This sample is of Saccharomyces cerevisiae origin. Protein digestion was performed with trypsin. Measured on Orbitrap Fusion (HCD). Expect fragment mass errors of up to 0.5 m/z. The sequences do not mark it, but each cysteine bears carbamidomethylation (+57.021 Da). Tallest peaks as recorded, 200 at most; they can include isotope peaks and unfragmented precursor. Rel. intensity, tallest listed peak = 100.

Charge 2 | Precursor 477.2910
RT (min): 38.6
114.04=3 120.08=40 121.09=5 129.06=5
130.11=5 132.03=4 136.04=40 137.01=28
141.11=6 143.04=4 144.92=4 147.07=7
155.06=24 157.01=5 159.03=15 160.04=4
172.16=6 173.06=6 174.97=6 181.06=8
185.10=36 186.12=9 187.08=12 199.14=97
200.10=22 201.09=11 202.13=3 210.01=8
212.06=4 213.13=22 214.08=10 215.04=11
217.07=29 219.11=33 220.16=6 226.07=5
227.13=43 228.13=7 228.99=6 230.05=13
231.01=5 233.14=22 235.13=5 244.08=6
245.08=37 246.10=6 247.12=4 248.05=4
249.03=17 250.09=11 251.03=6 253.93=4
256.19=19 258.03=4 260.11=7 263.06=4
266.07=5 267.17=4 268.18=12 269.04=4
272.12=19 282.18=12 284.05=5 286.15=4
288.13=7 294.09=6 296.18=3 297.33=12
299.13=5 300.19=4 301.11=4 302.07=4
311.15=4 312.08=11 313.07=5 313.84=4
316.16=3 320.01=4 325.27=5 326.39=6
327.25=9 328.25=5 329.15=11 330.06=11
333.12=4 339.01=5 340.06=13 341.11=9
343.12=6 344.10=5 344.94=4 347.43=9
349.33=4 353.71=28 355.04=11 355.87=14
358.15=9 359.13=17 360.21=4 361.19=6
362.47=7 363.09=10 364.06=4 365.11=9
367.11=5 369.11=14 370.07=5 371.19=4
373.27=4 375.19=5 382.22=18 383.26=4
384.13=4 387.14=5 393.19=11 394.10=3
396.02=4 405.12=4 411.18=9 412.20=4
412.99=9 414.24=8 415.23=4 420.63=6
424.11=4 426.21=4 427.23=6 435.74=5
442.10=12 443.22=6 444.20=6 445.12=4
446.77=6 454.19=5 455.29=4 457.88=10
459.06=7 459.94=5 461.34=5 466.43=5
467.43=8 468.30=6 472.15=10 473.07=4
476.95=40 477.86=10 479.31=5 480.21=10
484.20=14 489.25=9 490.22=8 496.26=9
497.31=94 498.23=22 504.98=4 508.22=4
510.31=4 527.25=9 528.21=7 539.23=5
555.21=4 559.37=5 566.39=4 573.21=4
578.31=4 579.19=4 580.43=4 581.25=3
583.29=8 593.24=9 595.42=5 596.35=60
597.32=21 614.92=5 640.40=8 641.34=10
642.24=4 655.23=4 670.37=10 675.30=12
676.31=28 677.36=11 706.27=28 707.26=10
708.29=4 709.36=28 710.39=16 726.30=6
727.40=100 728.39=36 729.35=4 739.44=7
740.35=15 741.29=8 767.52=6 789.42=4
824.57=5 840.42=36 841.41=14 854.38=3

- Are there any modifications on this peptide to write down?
  Yes. Modification entry: a heavy SILAC label on K9.

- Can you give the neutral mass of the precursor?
  952.567 Da, from (m/z − 1.00728) × 2.

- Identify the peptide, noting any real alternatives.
  1) ILGSVDITK[Label:13C(6)15N(2)] (99%)

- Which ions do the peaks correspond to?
  155.06	y1
369.11	y3
484.20	y4
583.29	y5
670.37	y6
727.40	y7
840.42	y8
227.13	b2
199.14	a2
256.19	y2 or a3
370.07	y3 isotope
728.39	y7 isotope
841.41	y8 isotope

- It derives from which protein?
  Aspartokinase (HOM3, P10869), residues 427 to 435.

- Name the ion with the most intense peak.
  The peak at m/z 727.40 is the ion y7, which here means the last 7 residues (GSVDITK), charge 1+.